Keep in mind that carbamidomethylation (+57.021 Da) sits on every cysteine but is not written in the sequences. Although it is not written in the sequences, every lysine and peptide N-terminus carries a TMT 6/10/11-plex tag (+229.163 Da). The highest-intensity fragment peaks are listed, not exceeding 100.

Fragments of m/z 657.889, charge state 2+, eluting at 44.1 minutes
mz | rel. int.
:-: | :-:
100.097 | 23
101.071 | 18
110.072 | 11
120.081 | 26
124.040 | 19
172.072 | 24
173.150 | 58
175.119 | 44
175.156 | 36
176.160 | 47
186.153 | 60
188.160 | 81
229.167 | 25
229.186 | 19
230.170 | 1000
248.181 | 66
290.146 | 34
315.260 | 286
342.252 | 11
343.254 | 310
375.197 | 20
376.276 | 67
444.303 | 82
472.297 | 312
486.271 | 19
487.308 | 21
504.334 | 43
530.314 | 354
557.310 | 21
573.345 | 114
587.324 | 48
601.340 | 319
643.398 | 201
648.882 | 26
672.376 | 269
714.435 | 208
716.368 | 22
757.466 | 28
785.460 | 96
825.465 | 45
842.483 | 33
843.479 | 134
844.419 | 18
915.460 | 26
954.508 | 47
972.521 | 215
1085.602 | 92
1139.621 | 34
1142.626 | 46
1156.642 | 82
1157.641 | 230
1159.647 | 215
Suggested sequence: IEEALGD[Dehydrated]K
ID confidence: 0.90
Competing matches: none in contention
Molecular formula: C53[13C]8H101N11[15N]2O18
Theoretical neutral mass: 1313.7597 Da
Intensity explained: 73%
Bond coverage: 7 of 7
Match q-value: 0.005
Protein: Beta-enolase (Eno3, P21550)
Residues: 413-420
Order not fixed by the main ion series: none
Peak labels: y1 +K = 376.276 | y3 +GD[Dehydrated] = 530.314 | y4 +L = 643.398 | y5 +A = 714.435 | y6 +E = 843.479 | y7 +E = 972.521 | b1 +I = 343.254 | b2 +E = 472.297 | b3 +E = 601.340 | b4 +A = 672.376 | b5 +L = 785.460 | b6 +G = 842.483 | y6-H2O = 825.465 | y7-H2O = 954.508 | a1 = 315.260 | a2 = 444.303 | a3 = 573.345 | a5 = 757.466 | parent-H2O++ = 648.882 | intact tag = 230.170

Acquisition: Species: Mus musculus. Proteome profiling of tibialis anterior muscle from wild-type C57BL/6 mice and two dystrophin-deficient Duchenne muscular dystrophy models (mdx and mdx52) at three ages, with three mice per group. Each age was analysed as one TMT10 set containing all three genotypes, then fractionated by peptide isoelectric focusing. Conditions of this sample: strain: C57BL/6 background; material: tibialis anterior muscle; health: mixed: healthy and Duchenne muscular dystrophy models; multiplexed genotypes: wild type, mdx, mdx52 (3 mice each); fraction: IEF fraction 25. Enzymatic digestion was performed using trypsin. Instrument = Q Exactive; fragmentation = HCD.